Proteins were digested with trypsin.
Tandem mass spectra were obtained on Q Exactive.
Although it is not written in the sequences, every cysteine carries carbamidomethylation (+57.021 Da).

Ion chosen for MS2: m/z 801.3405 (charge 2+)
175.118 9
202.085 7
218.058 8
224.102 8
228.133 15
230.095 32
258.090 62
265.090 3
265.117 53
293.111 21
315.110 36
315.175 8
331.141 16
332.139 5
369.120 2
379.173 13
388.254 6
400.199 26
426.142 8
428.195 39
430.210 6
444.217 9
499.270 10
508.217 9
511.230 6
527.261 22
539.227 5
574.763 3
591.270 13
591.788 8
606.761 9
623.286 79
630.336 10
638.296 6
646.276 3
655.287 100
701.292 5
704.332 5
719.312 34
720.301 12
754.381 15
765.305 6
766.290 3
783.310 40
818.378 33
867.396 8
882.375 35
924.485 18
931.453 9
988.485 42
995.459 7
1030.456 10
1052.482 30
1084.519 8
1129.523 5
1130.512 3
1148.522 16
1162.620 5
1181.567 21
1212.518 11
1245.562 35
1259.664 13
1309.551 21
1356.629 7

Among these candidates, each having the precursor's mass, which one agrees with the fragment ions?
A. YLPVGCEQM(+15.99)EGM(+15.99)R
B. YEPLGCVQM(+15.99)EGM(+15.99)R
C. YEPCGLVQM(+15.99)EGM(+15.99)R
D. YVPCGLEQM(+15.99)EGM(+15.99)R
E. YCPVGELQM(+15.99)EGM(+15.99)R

C fits best. Matches (b and y ions) = 4 for A, 11 for B, 13 for C, 4 for D and 5 for E.

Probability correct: 99%
Ion assignments:
175.118,y1+
379.173,y3+
508.217,y4+
783.310,y6+
882.375,y7+
995.459,y8+
1052.482,y9+
1212.518,y10+
606.761,y10++
1309.551,y11+
655.287,y11++
293.111,b2+
720.301,b6+
315.175,y3-CH4SO+
444.217,y4-CH4SO+
719.312,y6-CH4SO+
765.305,y6-H2O+
766.290,y6-NH3+
818.378,y7-CH4SO+
988.485,y9-CH4SO+
574.763,y10-CH4SO++
1245.562,y11-CH4SO+
623.286,y11-CH4SO++
646.276,y11-H2O++
1030.456,b9-CH4SO+
265.117,a2+
315.110,internal PCG
331.141,internal CGL
428.195,internal PCGL
430.210,internal CGLV
527.261,internal PCGLV